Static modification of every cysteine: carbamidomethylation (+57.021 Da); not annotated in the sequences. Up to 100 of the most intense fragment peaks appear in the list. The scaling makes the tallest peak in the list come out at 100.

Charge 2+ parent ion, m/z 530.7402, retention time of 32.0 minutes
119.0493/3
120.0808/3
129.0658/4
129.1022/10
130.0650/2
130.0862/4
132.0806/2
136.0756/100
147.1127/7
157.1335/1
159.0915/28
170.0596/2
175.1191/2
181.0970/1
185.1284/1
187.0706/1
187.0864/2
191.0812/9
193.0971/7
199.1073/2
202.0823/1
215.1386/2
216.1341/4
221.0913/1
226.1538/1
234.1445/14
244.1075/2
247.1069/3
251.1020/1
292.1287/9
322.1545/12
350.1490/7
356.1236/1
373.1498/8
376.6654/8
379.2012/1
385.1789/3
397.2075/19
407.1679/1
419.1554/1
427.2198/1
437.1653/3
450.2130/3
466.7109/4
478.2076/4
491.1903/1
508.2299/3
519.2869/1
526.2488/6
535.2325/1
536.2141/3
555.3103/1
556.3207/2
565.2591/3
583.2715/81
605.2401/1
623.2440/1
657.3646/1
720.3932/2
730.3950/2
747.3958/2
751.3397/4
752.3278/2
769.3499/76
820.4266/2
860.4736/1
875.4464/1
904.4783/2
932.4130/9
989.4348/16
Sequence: AGYWGEYSK - 99%
Elemental formula: C50H65N11O15
Theoretical neutral mass: 1059.4662 Da
Precursor error: -0.3 ppm
Bonds covered: 8 of 8
From protein: Sphingomyelin phosphodiesterase (SMPD1, P17405)
Observed mass: 1059.466 Da
Peak annotations:
* 129.07 = b2
* 129.10 = y1-H2O
* 130.09 = y1-NH3
* 136.08 = Y immonium
* 147.11 = y1
* 159.09 = W immonium
* 187.07 = internal-GE
* 193.10 = internal-GY-CO
* 216.13 = y2-H2O
* 221.09 = internal-GY
* 234.14 = y2
* 244.11 = internal-WG
* 251.10 = internal-YS
* 292.13 = b3
* 322.15 = internal-YW-CO
* 350.15 = internal-YW
* 373.15 = internal-WGE
* 376.67 = y6-NH3++
* 379.20 = y3-H2O
* 385.18 = y6++
* 397.21 = y3
* 407.17 = internal-GYW
* 437.17 = internal-GEYS
* 450.21 = a4
* 466.71 = y7++
* 478.21 = b4
* 526.25 = y4
* 535.23 = b5
* 536.21 = internal-YWGE
* 565.26 = y5-H2O
* 583.27 = y5
* 751.34 = y6-H2O
* 752.33 = y6-NH3
* 769.35 = y6
* 932.41 = y7
* 989.43 = y8

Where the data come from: The sample material stems from Homo sapiens. Precursors were fragmented using HCD.